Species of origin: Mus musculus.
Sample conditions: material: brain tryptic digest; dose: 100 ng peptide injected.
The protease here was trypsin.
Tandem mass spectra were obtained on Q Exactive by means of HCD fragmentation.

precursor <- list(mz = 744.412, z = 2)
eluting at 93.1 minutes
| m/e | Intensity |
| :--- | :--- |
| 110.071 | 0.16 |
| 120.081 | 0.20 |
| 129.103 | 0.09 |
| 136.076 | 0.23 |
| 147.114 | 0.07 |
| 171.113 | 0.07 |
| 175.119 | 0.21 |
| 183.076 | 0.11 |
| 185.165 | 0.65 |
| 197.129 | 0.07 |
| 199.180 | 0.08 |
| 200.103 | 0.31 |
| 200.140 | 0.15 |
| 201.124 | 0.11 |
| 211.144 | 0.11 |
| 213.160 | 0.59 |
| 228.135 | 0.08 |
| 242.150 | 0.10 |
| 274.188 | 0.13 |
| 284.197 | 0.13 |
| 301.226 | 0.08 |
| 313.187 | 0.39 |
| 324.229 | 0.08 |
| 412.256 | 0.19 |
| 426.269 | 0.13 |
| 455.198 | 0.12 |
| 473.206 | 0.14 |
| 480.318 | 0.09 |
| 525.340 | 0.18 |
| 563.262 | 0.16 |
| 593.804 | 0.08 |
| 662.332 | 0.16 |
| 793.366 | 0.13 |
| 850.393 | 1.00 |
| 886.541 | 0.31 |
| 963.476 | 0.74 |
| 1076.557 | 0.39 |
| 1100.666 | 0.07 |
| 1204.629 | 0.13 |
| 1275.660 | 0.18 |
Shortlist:
- VLAQLLGMVC(cam)EVR, 99%
Mods: carbamidomethylation on C10; Elemental formula: C64H114N18O18S2; Monoisotopic mass: 1486.8000 Da; Matched intensity: 72%; Taxon: Mus musculus; Neutral mass: 1486.809 Da
Ions assigned: y1 = 175.12, y2 = 274.19, y4 = 563.26, y5 = 662.33, y6 = 793.37, y7 = 850.39, y8 = 963.48, y9 = 1076.56, y10 = 1204.63, y11 = 1275.66, b2 = 213.16, b3 = 284.20, b4 = 412.26, b5 = 525.34, y10-H2O(2+) = 593.80, a2 = 185.17, internal LG = 171.11, internal AQ = 200.10, internal QL = 242.15, internal LAQ = 313.19, internal LAQL = 426.27